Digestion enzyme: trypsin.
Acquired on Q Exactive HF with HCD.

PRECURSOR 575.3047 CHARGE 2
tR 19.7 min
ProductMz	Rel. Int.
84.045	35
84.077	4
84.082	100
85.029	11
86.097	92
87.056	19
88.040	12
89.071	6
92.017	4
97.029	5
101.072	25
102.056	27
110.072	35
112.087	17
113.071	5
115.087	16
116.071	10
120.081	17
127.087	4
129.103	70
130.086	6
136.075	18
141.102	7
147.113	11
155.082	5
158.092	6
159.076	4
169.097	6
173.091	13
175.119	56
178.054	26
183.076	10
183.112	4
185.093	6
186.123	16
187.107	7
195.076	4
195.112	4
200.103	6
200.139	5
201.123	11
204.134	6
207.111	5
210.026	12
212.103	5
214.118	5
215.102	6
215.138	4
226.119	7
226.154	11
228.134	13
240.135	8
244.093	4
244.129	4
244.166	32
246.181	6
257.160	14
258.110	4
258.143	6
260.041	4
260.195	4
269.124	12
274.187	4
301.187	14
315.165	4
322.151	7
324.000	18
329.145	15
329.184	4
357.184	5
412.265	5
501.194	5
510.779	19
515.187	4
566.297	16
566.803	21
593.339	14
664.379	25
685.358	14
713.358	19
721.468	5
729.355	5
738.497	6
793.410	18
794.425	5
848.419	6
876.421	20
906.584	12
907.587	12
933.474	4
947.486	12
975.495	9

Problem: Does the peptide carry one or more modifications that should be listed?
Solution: No modification to report.

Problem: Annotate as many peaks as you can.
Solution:
175.119 y1 +R
274.187 y2 +V
593.339 y5 +GVY
664.379 y6 +A
793.410 y7 +E
510.779 y9^2 +AR
357.184 b3 +EAR
713.358 b7
876.421 b8 +Y
975.495 b9 +V
158.092 y1-NH3
257.160 y2-NH3
183.076 b2-H2O
102.056 a1
173.091 a2
685.358 a7
848.419 a8
566.297 p-H2O^2
228.134 int AGV
258.110 int EAG
84.045 imm E-H2O
112.087 imm R-NH3
136.075 imm Y
566.803 p-H2O^2 13C

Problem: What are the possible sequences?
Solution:
1. EAREAGVYVR (confidence 0.99)

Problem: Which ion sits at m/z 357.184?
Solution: The peak at m/z 357.184 is the ion b3, which here means the first 3 residues (EAR), charge 1+.

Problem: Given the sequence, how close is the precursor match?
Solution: The calculated m/z is 575.3042, so the error is +0.9 ppm.

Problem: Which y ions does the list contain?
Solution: y1, y2, y5, y6, y7 and y9.

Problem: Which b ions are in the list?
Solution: b3, b7, b8 and b9.